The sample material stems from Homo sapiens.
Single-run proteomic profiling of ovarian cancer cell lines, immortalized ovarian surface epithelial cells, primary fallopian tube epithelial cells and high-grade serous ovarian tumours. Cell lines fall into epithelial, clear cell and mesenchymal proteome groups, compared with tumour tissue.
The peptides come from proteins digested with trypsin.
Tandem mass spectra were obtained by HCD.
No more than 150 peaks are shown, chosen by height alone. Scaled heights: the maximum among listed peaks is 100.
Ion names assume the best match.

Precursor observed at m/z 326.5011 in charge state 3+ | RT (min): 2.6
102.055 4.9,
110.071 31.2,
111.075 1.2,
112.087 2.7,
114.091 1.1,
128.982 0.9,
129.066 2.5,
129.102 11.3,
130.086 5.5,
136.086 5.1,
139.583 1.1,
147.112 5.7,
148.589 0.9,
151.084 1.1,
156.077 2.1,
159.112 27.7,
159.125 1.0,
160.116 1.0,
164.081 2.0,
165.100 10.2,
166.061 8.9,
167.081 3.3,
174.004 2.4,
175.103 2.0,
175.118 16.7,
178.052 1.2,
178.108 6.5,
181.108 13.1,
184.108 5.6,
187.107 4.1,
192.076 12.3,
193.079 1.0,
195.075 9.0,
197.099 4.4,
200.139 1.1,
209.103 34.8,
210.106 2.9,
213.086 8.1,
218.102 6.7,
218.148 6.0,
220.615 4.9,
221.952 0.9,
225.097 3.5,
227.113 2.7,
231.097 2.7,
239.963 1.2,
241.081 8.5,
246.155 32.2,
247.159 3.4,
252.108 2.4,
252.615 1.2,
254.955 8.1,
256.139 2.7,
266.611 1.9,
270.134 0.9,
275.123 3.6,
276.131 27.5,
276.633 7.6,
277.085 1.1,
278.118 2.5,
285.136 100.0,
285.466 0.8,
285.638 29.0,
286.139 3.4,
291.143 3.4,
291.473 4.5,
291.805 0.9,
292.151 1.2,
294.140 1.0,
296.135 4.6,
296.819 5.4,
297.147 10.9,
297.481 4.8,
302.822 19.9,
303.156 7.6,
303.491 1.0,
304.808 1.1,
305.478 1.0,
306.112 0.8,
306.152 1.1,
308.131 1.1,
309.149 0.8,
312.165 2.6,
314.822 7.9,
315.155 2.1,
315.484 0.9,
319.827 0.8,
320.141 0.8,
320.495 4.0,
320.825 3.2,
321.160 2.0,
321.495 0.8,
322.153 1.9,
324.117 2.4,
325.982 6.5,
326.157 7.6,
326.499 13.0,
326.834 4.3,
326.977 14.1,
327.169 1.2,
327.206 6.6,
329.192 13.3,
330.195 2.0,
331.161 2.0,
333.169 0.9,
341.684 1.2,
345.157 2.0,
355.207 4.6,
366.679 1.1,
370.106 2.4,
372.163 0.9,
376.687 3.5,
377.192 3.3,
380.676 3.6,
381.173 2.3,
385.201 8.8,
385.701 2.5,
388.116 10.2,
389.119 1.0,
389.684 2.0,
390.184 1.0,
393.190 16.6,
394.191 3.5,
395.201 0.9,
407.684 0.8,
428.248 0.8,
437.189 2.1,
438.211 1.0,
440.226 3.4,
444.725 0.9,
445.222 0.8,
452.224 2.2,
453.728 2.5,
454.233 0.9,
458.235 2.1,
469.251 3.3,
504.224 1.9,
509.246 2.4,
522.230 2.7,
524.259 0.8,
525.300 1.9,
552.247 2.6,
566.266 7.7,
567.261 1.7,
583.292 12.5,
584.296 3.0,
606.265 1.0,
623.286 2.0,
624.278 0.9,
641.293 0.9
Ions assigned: 147.112 y1 +K, 218.148 y2 +A, 355.207 y3 +H, 178.108 y3(2+), 469.251 y4 +N, 583.292 y5 +N, 292.151 y5(2+), 341.684 y6(2+) +V, 385.201 y7(2+) +S, 453.728 y8(2+) +H, 302.822 y8(3+), 209.103 b2 +AH, 296.135 b3 +S, 395.201 b4 +V, 509.246 b5 +N, 623.286 b6 +N, 380.676 b7(2+) +H, 129.102 y1-H2O, 130.086 y1-NH3, 200.139 y2-H2O, 452.224 y4-NH3, 566.266 y5-NH3, 333.169 y6-NH3(2+), 376.687 y7-NH3(2+), 444.725 y8-H2O(2+), 606.265 b6-NH3, 372.163 b7-NH3(2+), 407.684 b8-NH3(2+), 181.108 a2, 320.495 p-H2O(3+), 326.499 p(3+), 437.189 internal-NNHA, 438.211 internal-HSVN, 110.071 imm. H, 111.075 imm. H M+1, 210.106 b2 M+1, 303.156 y8(3+) M+1, 303.491 y8(3+) M+2, 326.834 p(3+) M+1, 327.169 p(3+) M+2, 377.192 y7-NH3(2+) M+1, 385.701 y7(2+) M+1, 445.222 y8-H2O(2+) M+1, 454.233 y8(2+) M+1, 584.296 y5 M+1
Putative peptide: AHSVNNHAK
P(correct): 0.99
Also possible: n/a
Mods: none
Share of listed intensity explained: 30%
Residues the ladder does not order: none